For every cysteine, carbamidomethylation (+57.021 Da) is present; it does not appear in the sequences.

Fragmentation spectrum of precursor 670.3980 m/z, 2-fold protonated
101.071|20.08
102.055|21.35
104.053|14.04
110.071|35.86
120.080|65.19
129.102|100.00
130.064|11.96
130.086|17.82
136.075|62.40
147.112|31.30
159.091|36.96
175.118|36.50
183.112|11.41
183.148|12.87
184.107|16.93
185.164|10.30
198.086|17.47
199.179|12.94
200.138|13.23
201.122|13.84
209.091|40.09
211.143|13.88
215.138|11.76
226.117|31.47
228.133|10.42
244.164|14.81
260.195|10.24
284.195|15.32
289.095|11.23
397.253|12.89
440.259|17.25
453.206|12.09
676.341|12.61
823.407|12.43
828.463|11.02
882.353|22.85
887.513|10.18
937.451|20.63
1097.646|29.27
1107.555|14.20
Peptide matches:
* NKPLMVIFHLK [99%]
Mods: none | Formula: C64H106N16O13S | Precursor error: -2.4 ppm | Share of listed intensity explained: 40% | Cleavages seen: 5 of 10 | Protein: Anterior gradient 2 (AGR2, A0A671U4C8) | Position in protein: 82-92 | Protein's organism: Sparus aurata | Precursor neutral mass: 1338.781 Da | Stretches of unproven order: N1-K2, P3-L4, M5-F8
What each peak is:
104.053	imm(M)
110.071	imm(H)
120.080	imm(F)
129.102	y1-H2O
130.086	y1-NH3
147.112	y1
226.117	b2-NH3
260.195	y2
397.253	y3
887.513	y7
1097.646	y9

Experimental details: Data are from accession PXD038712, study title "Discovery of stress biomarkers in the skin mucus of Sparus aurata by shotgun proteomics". Species sampled: Sparus aurata. Sample conditions: material: skin mucus; treatment: hypoxia. Digestion protease: trypsin. The measurements were made on Q Exactive.